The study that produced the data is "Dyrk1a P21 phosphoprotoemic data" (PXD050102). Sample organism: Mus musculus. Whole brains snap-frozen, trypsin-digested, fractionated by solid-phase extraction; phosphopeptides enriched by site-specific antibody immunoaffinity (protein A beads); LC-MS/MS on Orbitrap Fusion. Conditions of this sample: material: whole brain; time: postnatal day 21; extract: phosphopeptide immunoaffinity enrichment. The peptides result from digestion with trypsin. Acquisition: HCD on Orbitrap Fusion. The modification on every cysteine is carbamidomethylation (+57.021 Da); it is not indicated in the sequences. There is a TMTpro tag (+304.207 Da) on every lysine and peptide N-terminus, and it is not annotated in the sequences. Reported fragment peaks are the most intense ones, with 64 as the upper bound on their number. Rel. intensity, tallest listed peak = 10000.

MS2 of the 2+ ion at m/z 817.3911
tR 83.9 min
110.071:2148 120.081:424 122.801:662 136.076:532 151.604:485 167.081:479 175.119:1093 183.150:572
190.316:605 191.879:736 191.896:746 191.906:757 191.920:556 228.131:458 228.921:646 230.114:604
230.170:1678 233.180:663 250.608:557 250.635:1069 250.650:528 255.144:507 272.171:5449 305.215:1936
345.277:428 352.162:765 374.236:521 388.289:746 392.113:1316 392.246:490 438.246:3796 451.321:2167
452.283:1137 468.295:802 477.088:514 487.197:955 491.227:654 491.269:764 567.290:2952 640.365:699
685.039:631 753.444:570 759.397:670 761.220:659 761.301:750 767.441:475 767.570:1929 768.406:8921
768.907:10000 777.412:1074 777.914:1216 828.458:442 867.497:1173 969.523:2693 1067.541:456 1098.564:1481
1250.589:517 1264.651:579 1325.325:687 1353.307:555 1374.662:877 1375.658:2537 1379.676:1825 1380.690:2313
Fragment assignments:
mz,ion
175.119,y1+ +R
272.171,y2+ +P
452.283,b1+ +F
640.365,b3+ +ST
753.444,b4+ +L
969.523,b6+ +TD
1098.564,b7+ +E
255.144,y2-NH3+
438.246,y4-H3PO4+
567.290,y5-H3PO4+
768.406,prec-H3PO4++
120.081,imm. F
305.215,intact tag
768.907,prec-H3PO4++ M+1
Candidates, best first:
  FSTLTDEPS[Phospho]PR (0.99)
Mods: phosphorylation on S9 | Calculated monoisotopic mass: 1632.7721 Da | Explained intensity: 49% | Bonds covered: 7 of 10 | Order not shown by the fragments: S2-T3, T5-D6, P8-S9